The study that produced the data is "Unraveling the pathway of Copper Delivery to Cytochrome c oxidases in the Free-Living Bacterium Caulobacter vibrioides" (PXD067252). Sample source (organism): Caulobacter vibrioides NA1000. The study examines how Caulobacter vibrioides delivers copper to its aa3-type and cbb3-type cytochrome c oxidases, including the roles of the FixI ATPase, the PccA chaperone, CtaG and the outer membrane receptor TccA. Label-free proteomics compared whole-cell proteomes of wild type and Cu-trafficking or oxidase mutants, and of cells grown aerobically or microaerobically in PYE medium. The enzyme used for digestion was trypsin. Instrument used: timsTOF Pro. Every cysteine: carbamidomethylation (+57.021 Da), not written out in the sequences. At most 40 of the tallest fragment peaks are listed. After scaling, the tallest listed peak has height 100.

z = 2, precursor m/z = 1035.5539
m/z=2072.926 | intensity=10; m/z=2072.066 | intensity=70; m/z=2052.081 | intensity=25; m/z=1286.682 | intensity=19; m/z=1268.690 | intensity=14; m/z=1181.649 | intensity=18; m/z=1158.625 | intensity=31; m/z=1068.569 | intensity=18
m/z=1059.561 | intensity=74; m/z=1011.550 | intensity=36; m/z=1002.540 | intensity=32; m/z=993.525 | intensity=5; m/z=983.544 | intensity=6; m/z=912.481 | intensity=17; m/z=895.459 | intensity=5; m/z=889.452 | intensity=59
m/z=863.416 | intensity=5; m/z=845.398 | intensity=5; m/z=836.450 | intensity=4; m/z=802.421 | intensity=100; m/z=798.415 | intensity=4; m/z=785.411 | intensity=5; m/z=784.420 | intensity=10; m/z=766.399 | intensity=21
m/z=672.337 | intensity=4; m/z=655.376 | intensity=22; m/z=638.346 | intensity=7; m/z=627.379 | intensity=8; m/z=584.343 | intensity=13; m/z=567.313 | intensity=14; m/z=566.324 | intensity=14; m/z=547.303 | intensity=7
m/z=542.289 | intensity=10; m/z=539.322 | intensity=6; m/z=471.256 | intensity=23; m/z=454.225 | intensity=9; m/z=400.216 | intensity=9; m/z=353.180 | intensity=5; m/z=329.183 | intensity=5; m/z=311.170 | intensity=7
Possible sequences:
- LTNAALAEQVGLSPSACLVR: 99%
Formula: C88H152N26O29S
Calculated monoisotopic mass: 2069.0939 Da
Precursor mass error: -0.3 ppm
Explained intensity: 79%
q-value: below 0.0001
Source protein: Lrp-family transcriptional regulator (CCNA_00616, A0A0H3C676)
Position in protein: 19-38
Residues the ladder does not order: L1-N3, P14-A16, C17-R20
Peaks accounted for:
y4: 547.303
y7: 802.421
y8: 889.452
y9: 1002.540
y10: 1059.561
y11: 1158.625
y12: 1286.682
b3: 329.183
b4: 400.216
b5: 471.256
b6: 584.343
b7: 655.376
b8: 784.420
b9: 912.481
b10: 1011.550
b11: 1068.569
b12: 1181.649
b13: 1268.690
y7-NH3: 785.411
b3-H2O: 311.170
b5-NH3: 454.225
b6-H2O: 566.324
b6-NH3: 567.313
b7-NH3: 638.346
b8-H2O: 766.399
b9-NH3: 895.459
b10-H2O: 993.525
a7: 627.379